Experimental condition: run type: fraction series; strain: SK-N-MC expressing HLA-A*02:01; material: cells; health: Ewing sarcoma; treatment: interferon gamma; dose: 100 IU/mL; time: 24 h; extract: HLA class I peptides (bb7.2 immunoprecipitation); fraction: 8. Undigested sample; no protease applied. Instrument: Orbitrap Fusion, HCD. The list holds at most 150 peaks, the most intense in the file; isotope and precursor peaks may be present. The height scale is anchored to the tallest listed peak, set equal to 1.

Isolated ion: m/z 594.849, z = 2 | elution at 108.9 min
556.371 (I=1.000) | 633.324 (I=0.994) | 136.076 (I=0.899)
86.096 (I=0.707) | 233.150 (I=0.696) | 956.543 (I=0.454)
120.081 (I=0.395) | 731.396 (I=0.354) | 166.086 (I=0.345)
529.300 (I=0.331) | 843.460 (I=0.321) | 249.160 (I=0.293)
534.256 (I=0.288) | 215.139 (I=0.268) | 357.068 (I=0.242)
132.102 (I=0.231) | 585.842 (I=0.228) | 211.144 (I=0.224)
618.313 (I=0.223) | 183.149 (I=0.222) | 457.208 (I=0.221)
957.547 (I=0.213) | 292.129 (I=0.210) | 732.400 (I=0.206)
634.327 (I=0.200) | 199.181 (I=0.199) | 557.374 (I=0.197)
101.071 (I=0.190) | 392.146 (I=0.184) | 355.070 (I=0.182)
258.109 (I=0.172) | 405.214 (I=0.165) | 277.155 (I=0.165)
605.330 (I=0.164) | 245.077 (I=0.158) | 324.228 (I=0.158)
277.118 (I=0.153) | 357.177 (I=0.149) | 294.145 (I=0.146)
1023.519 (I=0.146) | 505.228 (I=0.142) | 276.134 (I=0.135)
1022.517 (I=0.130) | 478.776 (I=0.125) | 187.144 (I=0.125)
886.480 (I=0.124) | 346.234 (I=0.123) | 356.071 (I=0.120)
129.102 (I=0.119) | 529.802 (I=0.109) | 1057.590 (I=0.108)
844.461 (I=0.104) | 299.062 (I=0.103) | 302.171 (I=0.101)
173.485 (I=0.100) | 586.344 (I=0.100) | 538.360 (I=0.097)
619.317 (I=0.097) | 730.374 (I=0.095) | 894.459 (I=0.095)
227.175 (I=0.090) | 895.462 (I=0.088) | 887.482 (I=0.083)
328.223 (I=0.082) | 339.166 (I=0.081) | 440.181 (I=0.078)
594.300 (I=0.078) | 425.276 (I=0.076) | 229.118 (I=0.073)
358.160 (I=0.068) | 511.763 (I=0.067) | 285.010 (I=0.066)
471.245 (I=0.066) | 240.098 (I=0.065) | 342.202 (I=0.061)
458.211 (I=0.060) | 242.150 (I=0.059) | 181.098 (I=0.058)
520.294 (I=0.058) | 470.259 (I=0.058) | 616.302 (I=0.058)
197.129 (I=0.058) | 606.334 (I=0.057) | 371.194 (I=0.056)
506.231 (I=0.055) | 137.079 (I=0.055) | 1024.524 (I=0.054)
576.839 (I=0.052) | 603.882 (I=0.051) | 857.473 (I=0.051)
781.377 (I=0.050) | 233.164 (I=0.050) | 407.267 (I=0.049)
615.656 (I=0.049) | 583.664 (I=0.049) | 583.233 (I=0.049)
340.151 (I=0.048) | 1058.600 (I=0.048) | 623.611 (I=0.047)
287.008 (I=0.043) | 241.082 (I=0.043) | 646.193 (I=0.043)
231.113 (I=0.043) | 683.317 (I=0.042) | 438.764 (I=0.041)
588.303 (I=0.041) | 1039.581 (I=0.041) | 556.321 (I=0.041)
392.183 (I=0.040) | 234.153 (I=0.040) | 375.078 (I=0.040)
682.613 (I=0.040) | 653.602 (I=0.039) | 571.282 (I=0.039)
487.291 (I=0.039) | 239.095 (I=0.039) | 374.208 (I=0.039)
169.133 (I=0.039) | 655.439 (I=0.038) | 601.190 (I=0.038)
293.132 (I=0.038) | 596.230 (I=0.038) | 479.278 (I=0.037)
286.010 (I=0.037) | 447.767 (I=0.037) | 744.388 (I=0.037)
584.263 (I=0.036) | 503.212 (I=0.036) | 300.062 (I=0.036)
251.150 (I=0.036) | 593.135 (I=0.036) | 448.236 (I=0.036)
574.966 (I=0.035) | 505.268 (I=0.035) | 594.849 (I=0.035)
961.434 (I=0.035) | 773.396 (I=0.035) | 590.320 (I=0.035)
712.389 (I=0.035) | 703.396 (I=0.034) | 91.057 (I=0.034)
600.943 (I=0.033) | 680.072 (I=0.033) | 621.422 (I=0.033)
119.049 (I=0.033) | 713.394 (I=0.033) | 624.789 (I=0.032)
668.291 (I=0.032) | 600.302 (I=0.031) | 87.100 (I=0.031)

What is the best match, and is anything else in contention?
YLQEVPILTL (almost certain)

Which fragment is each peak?
imm(L/I) = 86.096; imm(L/I) 13C = 87.100; imm(Q) = 101.071; y(1) = 132.102; imm(Y) = 136.076; imm(Y) 13C = 137.079; int(VP-CO) = 169.133; int(PI-CO) = 183.149; int(VP) = 197.129; int(PI) = 211.144; y(2)-H2O = 215.139; int(EV) = 229.118; y(2) = 233.150; y(2) 13C = 234.153; int(QE-H2O) = 240.098; int(LQ) = 242.150; a(2) = 249.160; int(QE) = 258.109; b(2) = 277.155; int(PIL) = 324.228; y(3)-H2O = 328.223; int(QEV-H2O) = 339.166; y(3) = 346.234; int(QEV) = 357.177; int(LQE) = 371.194; b(3) = 405.214; int(PILT) = 425.276; int(LQEV) = 470.259; b(4) = 534.256; y(5)-H2O = 538.360; y(5) = 556.371; y(5) 13C = 557.374; p-H2O^2+ = 585.842; p-H2O^2+ 13C = 586.344; p^2+ = 594.849; a(5) = 605.330; a(5) 13C = 606.334; b(5)-NH3 = 616.302; b(5) = 633.324; b(5) 13C = 634.327; y(6) = 655.439; b(6) = 730.374; b(7) = 843.460; b(7) 13C = 844.461; b(8) = 956.543; b(8) 13C = 957.547; b(9)-H2O = 1039.581; b(9) = 1057.590; b(9) 13C = 1058.600
Likely interfering peptide: IIDEFIYQF/2 at m/z 594.30, with y(1) = 166.086; b(2) = 227.175; y(2) = 294.145; b(3) = 342.202; y(3) = 457.208; b(4) = 471.245; b(5) = 618.313; b(6) = 731.396; b(7) = 894.459; y(7) = 961.434; b(8) = 1022.517